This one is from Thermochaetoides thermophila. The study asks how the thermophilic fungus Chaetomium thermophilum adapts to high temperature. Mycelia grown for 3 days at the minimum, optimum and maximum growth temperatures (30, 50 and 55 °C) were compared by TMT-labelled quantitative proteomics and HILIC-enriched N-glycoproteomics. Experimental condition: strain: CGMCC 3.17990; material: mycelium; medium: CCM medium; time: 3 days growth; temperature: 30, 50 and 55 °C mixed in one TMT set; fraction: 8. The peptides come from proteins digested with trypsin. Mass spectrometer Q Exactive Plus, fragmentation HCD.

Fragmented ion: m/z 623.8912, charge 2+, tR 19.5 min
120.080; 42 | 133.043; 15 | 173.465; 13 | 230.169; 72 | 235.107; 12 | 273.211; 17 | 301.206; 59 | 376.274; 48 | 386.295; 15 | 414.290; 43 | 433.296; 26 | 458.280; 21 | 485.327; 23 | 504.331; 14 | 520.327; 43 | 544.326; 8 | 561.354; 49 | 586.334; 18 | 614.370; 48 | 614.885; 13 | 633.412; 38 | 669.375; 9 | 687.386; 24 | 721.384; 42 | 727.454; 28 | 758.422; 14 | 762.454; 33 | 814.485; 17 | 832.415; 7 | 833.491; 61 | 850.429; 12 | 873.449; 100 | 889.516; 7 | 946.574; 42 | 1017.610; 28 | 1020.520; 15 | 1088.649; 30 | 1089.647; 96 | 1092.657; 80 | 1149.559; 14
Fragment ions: 230.169: intact tag, 273.211: a_1, 301.206: b_1, 376.274: y_1, 386.295: a_2, 414.290: b_2, 433.296: y_2, 485.327: b_3, 520.327: y_3, 614.370: b_4, 614.885: parent-H2O²⁺, 633.412: y_4, 727.454: b_5, 762.454: y_5, 814.485: b_6, 833.491: y_6, 946.574: y_7
Putative peptide: [TMT6plex]-AIAELSGK[TMT6plex]
Match confidence: 0.99
Not ruled out: none found
Modified residues: a TMT 6/10/11-plex tag on the N-terminus and a TMT 6/10/11-plex tag on K8 | Chemical formula: C50[13C]8H101N11[15N]2O16 | Bonds covered: 7 of 7 | From protein: RRM domain-containing protein (CTHT_0034440, G0S6C7) | Residues: 109-116 | Protein's organism: Chaetomium thermophilum | Precursor neutral mass: 1245.768 Da | Order not fixed by the main ion series: none
Further peaks fit a co-eluting peptide: [TMT6plex]-LDQTADFEC[Carbamidomethyl]GQK[TMT6plex] (3+), giving 458.280: b_2, 504.331: y_2, 561.354: y_3, 586.334: b_3, 687.386: b_4, 721.384: y_4, 758.422: b_5, 850.429: y_5, 873.449: b_6, 1020.520: b_7, 1149.559: b_8